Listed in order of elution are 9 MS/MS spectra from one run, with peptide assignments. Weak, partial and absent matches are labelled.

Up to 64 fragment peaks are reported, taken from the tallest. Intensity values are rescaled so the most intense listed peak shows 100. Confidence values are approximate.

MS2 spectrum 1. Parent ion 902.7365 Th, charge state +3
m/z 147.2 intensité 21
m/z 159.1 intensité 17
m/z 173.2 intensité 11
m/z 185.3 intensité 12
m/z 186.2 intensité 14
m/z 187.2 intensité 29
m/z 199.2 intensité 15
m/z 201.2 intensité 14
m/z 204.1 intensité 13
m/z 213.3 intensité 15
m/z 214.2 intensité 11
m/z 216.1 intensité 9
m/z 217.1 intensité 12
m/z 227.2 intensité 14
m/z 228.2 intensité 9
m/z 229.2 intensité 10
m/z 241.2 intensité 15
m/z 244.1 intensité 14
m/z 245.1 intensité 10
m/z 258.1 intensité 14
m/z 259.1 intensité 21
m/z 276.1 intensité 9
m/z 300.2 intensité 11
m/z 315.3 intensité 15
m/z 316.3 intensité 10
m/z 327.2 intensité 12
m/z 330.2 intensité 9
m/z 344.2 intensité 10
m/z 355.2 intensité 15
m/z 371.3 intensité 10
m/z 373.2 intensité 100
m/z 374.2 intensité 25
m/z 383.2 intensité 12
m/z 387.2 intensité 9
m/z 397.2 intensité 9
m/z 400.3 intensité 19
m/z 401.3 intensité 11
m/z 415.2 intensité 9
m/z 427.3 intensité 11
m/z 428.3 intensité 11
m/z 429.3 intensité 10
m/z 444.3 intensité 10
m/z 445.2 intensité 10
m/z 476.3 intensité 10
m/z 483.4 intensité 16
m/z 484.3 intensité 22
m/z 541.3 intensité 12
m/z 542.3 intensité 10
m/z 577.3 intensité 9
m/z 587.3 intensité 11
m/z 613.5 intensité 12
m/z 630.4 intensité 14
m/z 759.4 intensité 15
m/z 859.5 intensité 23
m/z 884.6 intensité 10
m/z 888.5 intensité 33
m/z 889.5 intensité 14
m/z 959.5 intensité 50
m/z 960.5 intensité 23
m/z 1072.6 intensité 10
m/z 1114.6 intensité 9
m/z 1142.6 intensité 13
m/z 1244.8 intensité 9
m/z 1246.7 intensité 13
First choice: GEEEEERPSVTSESSLAEEEQPEK via the M+1 peak (almost certain)
Peak annotations:
147.2: y1+
159.1: a2+
187.2: b2+
276.1: y2+
373.2: y3+
374.2: y3+ 13C
483.4: y4-H2O+
484.3: y4-NH3+
630.4: y5+
759.4: y6+
859.5: b7+
888.5: y7+
889.5: y7+ 13C
959.5: y8+
960.5: y8+ 13C
1072.6: y9+
1114.6: a10+
1142.6: b10+
1246.7: y11+

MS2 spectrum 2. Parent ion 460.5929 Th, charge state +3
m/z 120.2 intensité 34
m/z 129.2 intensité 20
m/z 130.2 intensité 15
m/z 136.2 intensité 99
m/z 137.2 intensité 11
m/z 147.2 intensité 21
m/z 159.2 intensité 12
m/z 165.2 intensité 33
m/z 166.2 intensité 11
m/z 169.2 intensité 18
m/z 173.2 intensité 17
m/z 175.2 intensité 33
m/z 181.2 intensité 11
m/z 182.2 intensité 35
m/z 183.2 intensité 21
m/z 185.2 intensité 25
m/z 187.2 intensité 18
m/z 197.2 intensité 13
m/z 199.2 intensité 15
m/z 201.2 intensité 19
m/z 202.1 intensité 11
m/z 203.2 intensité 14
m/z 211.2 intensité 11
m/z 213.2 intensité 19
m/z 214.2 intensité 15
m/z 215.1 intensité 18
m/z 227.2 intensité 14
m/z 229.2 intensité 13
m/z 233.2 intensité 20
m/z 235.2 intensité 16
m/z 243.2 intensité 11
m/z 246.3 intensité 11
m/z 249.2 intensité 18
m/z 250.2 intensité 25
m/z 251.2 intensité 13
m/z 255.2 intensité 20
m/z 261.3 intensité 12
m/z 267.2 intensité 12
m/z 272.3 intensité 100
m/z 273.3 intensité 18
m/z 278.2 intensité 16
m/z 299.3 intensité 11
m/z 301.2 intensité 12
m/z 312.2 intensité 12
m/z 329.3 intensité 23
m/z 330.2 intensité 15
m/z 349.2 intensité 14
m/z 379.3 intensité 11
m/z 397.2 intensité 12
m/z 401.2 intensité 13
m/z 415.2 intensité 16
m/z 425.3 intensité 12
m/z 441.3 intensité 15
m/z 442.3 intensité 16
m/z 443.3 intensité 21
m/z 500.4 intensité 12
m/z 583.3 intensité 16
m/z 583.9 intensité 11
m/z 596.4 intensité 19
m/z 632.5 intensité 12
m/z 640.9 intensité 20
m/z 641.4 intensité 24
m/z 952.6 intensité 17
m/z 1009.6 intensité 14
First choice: VN(deam)GRPLELVEPR (more likely than not)
Peak annotations:
175.2: y1+
187.2: a2+
197.2: b2-H2O+
215.1: b2+
255.2: b3-NH3+ or y2-NH3+
272.3: y2+
401.2: y3+
500.4: y4+
583.3: y10++
596.4: y5-NH3+
640.9: y11++
952.6: y8+

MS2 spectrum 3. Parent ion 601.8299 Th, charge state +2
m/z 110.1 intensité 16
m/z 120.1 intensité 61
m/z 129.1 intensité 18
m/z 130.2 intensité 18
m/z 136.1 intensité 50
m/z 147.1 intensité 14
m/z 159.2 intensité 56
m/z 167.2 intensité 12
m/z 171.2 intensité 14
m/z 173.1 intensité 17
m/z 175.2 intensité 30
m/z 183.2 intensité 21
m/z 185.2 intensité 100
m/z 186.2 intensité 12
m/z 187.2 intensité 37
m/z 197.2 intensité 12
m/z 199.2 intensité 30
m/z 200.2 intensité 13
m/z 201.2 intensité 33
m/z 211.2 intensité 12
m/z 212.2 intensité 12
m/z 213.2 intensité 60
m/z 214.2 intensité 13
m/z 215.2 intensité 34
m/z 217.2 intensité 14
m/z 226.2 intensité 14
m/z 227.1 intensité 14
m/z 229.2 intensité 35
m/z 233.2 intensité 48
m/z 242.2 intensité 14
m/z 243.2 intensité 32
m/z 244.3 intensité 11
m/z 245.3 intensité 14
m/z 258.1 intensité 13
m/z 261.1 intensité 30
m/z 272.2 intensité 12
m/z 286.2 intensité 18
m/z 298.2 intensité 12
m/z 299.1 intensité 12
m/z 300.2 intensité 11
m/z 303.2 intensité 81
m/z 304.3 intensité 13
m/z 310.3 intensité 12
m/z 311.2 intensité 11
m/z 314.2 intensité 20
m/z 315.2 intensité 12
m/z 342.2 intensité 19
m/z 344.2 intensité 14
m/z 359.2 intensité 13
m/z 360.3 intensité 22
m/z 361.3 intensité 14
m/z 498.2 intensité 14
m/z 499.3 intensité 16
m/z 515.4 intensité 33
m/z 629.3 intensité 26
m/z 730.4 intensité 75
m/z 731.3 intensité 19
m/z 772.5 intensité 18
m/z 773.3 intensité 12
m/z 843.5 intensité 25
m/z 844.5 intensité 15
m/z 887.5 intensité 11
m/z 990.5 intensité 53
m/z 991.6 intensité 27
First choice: LVFITNPDQR (almost certain)
Peak annotations:
120.1: imm. F
175.2: y1+
185.2: a2+
213.2: b2+
286.2: y2-NH3+
303.2: y2+
342.2: b3-H2O+
360.3: b3+
515.4: y4+
629.3: y5+
730.4: y6+
731.3: y6+ 13C
843.5: y7+
844.5: y7+ 13C
990.5: y8+
991.6: y8+ 13C

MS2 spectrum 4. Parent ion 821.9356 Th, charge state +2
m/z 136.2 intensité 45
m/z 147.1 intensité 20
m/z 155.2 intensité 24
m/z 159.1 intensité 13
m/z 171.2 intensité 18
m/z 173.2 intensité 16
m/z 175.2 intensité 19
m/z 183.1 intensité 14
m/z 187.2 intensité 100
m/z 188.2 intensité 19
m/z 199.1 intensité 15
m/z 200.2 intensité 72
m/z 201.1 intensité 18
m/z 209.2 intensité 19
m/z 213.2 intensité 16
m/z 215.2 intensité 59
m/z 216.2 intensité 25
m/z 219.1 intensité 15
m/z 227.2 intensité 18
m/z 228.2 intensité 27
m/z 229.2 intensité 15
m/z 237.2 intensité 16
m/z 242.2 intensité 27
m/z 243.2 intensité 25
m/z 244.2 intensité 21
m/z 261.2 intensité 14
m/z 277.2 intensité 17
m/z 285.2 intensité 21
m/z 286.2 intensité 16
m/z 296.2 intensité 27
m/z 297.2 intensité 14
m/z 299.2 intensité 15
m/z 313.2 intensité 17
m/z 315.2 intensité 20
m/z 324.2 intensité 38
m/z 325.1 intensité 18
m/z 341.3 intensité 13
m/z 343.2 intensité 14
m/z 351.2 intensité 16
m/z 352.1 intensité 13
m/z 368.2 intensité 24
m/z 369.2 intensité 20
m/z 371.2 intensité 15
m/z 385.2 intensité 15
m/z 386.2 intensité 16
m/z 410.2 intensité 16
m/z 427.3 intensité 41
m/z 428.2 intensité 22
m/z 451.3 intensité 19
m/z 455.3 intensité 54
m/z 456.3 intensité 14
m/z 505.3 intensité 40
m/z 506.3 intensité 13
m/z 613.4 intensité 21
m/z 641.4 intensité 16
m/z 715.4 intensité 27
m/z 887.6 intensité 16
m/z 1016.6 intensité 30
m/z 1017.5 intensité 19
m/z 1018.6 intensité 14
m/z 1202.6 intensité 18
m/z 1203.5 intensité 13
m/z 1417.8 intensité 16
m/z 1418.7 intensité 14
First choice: TLLGAAVDQQEQEIK (about even)
Peak annotations:
147.1: y1+
187.2: a2+
215.2: b2+
242.2: y2-H2O+
371.2: y3-H2O+
385.2: b4+

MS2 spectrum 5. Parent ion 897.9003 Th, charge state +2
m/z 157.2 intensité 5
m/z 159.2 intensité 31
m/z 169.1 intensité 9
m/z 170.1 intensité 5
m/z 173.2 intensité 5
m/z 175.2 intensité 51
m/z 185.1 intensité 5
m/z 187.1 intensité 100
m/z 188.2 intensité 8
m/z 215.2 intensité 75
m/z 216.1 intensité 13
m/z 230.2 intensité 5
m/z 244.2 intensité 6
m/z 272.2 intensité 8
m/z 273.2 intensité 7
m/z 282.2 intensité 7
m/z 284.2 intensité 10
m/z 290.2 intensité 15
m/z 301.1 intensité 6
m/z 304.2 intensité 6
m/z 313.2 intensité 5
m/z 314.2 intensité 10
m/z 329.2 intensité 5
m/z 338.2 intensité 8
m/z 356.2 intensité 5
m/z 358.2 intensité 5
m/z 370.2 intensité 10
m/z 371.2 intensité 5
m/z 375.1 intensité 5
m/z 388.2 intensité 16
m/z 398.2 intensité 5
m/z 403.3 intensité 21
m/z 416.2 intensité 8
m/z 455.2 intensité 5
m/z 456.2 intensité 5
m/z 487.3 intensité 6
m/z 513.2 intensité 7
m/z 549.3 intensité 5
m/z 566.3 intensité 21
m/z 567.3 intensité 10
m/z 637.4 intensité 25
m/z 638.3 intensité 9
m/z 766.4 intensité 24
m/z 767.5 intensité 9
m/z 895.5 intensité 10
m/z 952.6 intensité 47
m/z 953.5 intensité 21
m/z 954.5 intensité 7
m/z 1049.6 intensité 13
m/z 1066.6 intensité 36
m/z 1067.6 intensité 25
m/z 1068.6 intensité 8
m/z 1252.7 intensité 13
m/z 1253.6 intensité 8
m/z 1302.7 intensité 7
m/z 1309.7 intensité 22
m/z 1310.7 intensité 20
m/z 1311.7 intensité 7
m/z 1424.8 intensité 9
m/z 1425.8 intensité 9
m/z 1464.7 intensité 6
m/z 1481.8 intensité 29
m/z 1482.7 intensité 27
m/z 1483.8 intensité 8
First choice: DVVGN(deam)GWNGEEAYLDR (more likely than not) or DVVGNGWN(deam)GEEAYLDR (less likely)
Peak annotations (top candidate):
157.2: y1-H2O+
159.2: imm. W
175.2: y1+
187.1: a2+
215.2: b2+
272.2: y2-H2O+
290.2: y2+
314.2: b3+
403.3: y3+
549.3: y4-NH3+
566.3: y4+
567.3: y4+ 13C
637.4: y5+
638.3: y5+ 13C
766.4: y6+
767.5: y6+ 13C
895.5: y7+
952.6: y8+
953.5: y8+ 13C
1049.6: y9-NH3+
1066.6: y9+
1067.6: y9+ 13C
1252.7: y10+
1253.6: y10+ 13C
1309.7: y11+
1310.7: y11+ 13C
1424.8: y12+
1425.8: y12+ 13C
1464.7: y13-NH3+
1481.8: y13+
1482.7: y13+ 13C

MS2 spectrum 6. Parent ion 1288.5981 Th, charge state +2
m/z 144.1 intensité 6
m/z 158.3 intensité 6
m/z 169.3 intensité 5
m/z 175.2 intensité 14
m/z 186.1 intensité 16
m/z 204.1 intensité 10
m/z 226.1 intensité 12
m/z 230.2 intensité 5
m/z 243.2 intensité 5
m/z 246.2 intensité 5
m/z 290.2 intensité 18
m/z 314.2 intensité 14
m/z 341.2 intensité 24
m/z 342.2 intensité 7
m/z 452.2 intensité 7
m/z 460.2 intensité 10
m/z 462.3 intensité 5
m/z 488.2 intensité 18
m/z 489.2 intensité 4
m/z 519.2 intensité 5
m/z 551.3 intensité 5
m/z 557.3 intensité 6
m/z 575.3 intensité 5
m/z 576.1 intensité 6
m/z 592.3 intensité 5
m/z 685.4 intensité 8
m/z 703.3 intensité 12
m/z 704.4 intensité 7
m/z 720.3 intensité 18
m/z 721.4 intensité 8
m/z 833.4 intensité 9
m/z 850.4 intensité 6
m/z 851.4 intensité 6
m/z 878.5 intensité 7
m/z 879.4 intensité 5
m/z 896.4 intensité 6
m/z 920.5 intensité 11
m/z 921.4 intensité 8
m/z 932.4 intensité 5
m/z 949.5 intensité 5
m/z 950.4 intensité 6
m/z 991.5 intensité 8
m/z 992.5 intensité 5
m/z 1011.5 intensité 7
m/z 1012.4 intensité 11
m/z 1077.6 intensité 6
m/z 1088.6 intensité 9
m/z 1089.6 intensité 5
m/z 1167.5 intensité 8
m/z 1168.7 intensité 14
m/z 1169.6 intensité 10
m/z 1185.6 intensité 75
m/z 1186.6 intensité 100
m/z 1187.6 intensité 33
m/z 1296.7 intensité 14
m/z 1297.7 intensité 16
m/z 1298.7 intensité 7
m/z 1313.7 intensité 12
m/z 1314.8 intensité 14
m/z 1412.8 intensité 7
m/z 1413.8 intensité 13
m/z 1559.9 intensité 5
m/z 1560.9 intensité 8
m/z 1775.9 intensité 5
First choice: NAQPQDFSQFVQPPASIGSGGGDDR via the M+1 peak (almost certain)
Peak annotations:
169.3: b2-NH3+
175.2: y1+
186.1: b2+
290.2: y2+
314.2: b3+
462.3: y4+
519.2: y5+
703.3: y8-NH3+
704.4: y8-NH3+ 13C
720.3: y8+
721.4: y8+ 13C
833.4: y9+
920.5: y10+
921.4: y10+ 13C
991.5: y11+
992.5: y11+ 13C
1088.6: y12+
1089.6: y12+ 13C
1167.5: y13-H2O+
1168.7: y13-NH3+
1169.6: y13-NH3+ 13C
1185.6: y13+
1186.6: y23-H2O++
1296.7: y14-NH3+
1313.7: y14+
1412.8: y15+
1559.9: y16+

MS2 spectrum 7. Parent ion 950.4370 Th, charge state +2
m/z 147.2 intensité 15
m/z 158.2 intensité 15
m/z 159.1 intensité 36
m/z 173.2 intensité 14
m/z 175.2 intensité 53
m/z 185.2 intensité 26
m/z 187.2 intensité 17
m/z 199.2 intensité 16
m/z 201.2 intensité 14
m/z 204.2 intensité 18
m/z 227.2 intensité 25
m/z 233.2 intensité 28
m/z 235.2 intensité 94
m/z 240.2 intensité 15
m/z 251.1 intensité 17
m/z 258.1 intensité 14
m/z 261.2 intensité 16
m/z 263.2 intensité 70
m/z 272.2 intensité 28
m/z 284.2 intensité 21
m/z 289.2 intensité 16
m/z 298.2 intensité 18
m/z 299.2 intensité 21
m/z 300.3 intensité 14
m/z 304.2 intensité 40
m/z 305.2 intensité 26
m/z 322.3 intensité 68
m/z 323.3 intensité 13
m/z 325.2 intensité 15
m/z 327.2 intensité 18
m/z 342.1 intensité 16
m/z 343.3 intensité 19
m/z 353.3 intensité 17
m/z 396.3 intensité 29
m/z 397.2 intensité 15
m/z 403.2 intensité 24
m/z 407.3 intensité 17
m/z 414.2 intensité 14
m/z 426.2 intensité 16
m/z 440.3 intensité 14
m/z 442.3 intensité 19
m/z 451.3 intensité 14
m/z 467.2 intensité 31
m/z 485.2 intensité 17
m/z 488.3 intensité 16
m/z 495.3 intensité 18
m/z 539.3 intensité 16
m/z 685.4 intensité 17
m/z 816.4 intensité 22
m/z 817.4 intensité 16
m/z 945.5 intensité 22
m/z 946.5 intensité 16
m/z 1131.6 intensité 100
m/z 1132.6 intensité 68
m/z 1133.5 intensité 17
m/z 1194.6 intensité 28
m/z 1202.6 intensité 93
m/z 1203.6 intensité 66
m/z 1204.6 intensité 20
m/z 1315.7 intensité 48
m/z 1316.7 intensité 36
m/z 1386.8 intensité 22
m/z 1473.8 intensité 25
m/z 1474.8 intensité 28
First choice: VYYSALAGEEMAYEFR via the M+1 peak (almost certain)
Peak annotations:
158.2: y1-NH3+
175.2: y1+
235.2: a2+
263.2: b2+
304.2: y2-H2O+
322.3: y2+
426.2: b3+
451.3: y3+
485.2: a4+
495.3: b4-H2O+
685.4: y5+
816.4: y6+
945.5: y7+
946.5: y7+ 13C
1131.6: y9+
1132.6: y9+ 13C
1202.6: y10+
1203.6: y10+ 13C
1315.7: y11+
1316.7: y11+ 13C
1386.8: y12+
1473.8: y13+
1474.8: y13+ 13C

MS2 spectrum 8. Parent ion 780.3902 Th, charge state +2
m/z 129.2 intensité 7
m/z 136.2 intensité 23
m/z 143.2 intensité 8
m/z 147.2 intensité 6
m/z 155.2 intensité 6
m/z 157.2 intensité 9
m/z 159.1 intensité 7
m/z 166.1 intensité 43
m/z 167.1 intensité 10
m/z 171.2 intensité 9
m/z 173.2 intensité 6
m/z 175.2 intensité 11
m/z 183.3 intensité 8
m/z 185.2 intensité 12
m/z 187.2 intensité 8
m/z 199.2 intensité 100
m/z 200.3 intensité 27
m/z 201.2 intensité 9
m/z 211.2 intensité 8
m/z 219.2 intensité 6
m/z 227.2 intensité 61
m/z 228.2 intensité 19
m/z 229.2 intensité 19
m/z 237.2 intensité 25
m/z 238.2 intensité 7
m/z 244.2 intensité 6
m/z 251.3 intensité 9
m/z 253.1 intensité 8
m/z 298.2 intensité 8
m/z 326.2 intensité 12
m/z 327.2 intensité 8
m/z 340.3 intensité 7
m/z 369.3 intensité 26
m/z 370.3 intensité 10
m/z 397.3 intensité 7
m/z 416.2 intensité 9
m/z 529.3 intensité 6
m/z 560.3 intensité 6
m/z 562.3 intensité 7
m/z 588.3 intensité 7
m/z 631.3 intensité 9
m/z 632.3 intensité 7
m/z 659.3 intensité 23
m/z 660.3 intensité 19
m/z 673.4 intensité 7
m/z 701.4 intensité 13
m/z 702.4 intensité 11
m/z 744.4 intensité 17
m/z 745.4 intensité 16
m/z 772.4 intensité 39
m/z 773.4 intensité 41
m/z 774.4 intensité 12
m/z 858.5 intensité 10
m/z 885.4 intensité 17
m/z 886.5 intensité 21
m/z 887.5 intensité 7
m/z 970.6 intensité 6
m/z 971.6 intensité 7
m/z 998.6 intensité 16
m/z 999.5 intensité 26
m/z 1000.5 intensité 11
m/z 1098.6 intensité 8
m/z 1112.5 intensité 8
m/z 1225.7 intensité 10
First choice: ILAGDYDHLPEVAF (more likely than not)
Peak annotations:
136.2: imm. Y
166.1: y1+
199.2: a2+
219.2: y2-H2O+
227.2: b2+
237.2: y2+
298.2: b3+
562.3: y5+
885.4: b8+
970.6: a9+
998.6: b9+

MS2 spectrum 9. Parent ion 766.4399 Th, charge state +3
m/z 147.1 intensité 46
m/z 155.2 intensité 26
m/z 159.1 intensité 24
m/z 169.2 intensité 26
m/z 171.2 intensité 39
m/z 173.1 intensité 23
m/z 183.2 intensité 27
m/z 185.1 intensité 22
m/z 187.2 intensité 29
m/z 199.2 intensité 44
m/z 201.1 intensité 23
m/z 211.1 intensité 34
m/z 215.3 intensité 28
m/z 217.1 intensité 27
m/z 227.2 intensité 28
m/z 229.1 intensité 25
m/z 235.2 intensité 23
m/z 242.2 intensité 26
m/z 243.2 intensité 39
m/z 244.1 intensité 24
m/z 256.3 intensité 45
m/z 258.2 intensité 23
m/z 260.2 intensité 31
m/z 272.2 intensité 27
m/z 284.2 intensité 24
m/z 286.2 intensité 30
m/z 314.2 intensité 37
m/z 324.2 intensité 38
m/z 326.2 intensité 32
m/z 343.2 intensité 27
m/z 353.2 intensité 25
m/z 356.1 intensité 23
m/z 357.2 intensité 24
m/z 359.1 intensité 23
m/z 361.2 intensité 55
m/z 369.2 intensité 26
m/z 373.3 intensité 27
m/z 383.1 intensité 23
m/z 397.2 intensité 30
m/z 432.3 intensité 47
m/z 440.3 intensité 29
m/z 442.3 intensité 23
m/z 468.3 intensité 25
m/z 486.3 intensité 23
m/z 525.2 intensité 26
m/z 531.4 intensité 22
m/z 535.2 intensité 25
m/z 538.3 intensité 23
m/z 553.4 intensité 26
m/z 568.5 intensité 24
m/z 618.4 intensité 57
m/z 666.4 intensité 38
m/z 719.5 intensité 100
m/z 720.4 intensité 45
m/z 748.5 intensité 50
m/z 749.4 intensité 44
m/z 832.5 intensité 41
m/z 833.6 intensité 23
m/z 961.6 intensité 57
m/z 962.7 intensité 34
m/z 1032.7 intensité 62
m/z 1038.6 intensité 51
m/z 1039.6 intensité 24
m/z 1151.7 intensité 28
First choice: VADGPLLTVGDILAELTSVATLK via the M+1 peak (almost certain)
Peak annotations:
147.1: y1+
171.2: b2+
242.2: y2-H2O+
243.2: y2-NH3+
258.2: a3+
260.2: y2+
286.2: b3+
343.2: b4+ or y3-H2O+
361.2: y3+
432.3: y4+
440.3: b5+
531.4: y5+
553.4: b6+
618.4: y6+
666.4: b7+
719.5: y7+
720.4: y7+ 13C
832.5: y8+
833.6: y8+ 13C
961.6: y9+
962.7: y9+ 13C
1032.7: y10+
1038.6: b11+
1039.6: b11+ 13C
1151.7: b12+

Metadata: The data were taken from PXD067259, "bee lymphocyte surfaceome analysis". Sampled organism(s): Apis mellifera. Protease for the digest: trypsin. Note that the data were acquired on Orbitrap Exploris 240 with HCD fragmentation. Low-resolution MS/MS; allow 0.5 m/z on fragment masses.